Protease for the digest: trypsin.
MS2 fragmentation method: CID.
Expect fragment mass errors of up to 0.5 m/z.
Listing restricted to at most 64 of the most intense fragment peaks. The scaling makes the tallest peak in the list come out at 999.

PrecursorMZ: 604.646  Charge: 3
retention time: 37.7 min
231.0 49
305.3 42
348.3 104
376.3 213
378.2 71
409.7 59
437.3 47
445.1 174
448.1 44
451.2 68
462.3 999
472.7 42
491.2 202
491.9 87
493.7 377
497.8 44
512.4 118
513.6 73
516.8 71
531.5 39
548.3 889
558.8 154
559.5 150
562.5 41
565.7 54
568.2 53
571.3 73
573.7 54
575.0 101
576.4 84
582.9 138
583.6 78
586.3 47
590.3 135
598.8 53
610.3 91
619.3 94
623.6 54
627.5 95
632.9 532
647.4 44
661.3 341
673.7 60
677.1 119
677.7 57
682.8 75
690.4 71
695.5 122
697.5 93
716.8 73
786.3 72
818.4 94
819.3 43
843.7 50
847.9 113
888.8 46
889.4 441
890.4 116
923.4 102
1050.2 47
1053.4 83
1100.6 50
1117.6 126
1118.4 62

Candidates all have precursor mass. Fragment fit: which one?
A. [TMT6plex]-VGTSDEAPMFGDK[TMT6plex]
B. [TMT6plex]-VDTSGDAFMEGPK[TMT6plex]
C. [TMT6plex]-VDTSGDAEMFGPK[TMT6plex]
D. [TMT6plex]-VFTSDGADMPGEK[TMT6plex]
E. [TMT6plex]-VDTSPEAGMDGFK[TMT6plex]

A, i.e. [TMT6plex]-VGTSDEAPMFGDK[TMT6plex]. How many b and y ions match? 13 for A, 2 for B, 3 for C, 3 for D and 4 for E.

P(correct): 99%
Peaks accounted for: 348.3 [y4 2+] | 376.3 [y1] | 409.7 [b6 2+] | 445.1 [b7 2+] | 462.3 [y6 2+] | 491.2 [y2] | 493.7 [b8 2+] | 497.8 [y7 2+] | 548.3 [y3] | 559.5 [b9 2+] | 562.5 [y8 2+] | 632.9 [b10 2+] | 661.3 [b11 2+] | 695.5 [y4] | 818.4 [b6] | 819.3 [b6 isotope] | 889.4 [b7] | 890.4 [b7 isotope] | 923.4 [y6] | 1117.6 [b9] | 1118.4 [b9 isotope]